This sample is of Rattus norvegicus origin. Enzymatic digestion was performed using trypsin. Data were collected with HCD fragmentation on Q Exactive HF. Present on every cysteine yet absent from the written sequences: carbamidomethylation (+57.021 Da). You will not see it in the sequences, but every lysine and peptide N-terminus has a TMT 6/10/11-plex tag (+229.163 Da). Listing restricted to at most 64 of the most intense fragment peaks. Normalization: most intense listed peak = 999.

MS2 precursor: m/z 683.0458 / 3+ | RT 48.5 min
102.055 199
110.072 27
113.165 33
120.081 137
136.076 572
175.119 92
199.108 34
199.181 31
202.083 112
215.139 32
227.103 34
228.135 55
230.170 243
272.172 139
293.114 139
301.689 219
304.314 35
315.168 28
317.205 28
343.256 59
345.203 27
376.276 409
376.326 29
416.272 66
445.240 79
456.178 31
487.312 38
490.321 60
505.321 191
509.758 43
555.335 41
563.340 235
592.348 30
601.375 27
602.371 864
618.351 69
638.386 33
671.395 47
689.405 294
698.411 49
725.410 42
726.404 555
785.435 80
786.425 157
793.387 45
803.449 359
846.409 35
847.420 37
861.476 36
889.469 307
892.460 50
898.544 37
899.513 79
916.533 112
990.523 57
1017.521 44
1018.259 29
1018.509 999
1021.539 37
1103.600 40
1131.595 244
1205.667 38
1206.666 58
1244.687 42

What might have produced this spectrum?
SVFYYEILNSPEK 0.99

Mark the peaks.
b6 1018.509, y3 602.371, imm Y 136.076, b4 726.404, y1 376.276, y5 803.449, b5 889.469, y4 689.405, b7 1131.595, intact tag 230.170, b3 563.340, y3++ 301.689, imm E 102.055, y2 505.321, y5-NH3 786.425, int YE 293.114, imm F 120.081, int NS 202.083, y6 916.533, y5-H2O 785.435, y6-NH3 899.513, b2 416.272, int LN 228.135, a4 698.411, y4-H2O 671.395, b8 1244.687, a7 1103.600, y2-H2O 487.312, a5 861.476, int PE 227.103, int PE-CO 199.108, int YYE 456.178, b1 317.205, int LNS 315.168, y4++ 345.203